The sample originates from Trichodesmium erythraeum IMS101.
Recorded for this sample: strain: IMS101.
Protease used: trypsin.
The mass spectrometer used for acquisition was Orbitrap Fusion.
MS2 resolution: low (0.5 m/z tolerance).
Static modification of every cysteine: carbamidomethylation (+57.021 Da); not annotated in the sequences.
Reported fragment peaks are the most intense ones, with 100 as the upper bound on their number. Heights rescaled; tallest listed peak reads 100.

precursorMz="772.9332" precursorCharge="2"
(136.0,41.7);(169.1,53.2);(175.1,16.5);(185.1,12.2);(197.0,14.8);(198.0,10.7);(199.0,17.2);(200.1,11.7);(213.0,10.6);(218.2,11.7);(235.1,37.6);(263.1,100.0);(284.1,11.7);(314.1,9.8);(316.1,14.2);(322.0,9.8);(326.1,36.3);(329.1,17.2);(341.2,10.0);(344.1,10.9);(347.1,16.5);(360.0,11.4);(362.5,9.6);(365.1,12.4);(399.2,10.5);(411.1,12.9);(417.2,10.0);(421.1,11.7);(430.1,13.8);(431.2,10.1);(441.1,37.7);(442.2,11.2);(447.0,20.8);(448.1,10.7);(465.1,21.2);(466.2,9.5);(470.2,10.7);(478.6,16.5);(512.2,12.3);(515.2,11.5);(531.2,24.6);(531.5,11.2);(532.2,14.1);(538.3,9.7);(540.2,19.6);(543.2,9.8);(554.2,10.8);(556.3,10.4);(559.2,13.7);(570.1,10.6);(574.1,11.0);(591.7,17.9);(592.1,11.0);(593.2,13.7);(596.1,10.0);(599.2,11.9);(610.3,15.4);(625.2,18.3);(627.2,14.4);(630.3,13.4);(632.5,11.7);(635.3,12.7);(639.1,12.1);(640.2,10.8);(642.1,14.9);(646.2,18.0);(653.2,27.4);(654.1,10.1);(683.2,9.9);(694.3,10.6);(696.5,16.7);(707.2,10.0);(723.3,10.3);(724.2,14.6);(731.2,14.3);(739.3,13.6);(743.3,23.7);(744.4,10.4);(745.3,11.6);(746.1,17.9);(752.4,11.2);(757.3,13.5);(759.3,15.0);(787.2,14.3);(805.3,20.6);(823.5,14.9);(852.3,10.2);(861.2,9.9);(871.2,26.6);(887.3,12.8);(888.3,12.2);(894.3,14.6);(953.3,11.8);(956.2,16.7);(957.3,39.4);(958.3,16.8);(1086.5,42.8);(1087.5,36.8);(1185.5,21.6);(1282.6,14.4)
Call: VYPVEDVLVAIEAK, 99%
Modifications: none | Molecular formula: C72H117N15O22 | Precursor error: +1.3 ppm | Backbone bonds with an ion: 10 of 13 | Neutral mass: 1543.852 Da | Order taken from the database: D6-V7, A10-I11, A13-K14
Explained peaks: [(263.1, "b2"), (1086.5, "y10"), (136.0, "imm(Y)"), (957.3, "y9"), (441.1, "b4-18"), (235.1, "a2"), (1087.5, "y10+i"), (531.2, "y5"), (743.3, "y7"), (1185.5, "y11"), (329.1, "y3-18"), (958.3, "y9+i"), (347.1, "y3"), (1282.6, "y12"), (630.3, "y6"), (218.2, "y2"), (360.0, "b3"), (744.4, "y7+i"), (723.3, "y13^2")]